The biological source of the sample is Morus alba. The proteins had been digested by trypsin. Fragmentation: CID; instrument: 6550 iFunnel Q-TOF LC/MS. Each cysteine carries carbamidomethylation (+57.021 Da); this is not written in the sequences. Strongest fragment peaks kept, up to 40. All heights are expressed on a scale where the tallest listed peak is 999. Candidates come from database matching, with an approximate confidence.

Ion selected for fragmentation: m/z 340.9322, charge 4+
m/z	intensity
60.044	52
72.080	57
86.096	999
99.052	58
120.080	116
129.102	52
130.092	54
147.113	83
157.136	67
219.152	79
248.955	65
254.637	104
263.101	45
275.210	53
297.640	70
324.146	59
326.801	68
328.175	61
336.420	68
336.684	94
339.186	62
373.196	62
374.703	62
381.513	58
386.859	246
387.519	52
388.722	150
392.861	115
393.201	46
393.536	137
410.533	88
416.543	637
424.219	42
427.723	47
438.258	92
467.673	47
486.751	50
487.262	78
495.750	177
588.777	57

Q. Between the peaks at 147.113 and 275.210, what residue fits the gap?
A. Taking the difference yields 128.097, in agreement with lysine (K), residue mass 128.095.

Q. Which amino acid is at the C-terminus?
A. K, lysine.

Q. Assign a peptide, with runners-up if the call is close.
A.
* LAWHSAGTFDKK	98%

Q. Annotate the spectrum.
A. [(60.04, "imm S"), (86.10, "imm L/I"), (120.08, "imm F"), (129.10, "y1-H2O"), (147.11, "y1"), (157.14, "a2"), (254.64, "b4++"), (263.10, "internal-FD"), (275.21, "y2"), (324.15, "internal-WH"), (339.19, "y6-H2O++"), (374.70, "y7-H2O++"), (392.86, "y10+++"), (416.54, "y11+++"), (486.75, "y9-H2O++"), (495.75, "y9++")]

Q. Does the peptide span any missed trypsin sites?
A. 1 skipped, after K11.

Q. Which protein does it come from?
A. L-ascorbate peroxidase (APX, A0A2P1EDR3), residues 39 to 50; number of other genes with the same peptide: 1.

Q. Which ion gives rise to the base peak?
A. m/z 86.096 is identified as imm L/I, representing the immonium ion of leucine or isoleucine.

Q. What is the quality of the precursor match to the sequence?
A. The calculated m/z comes out at 340.9307, for an error of +4.5 ppm.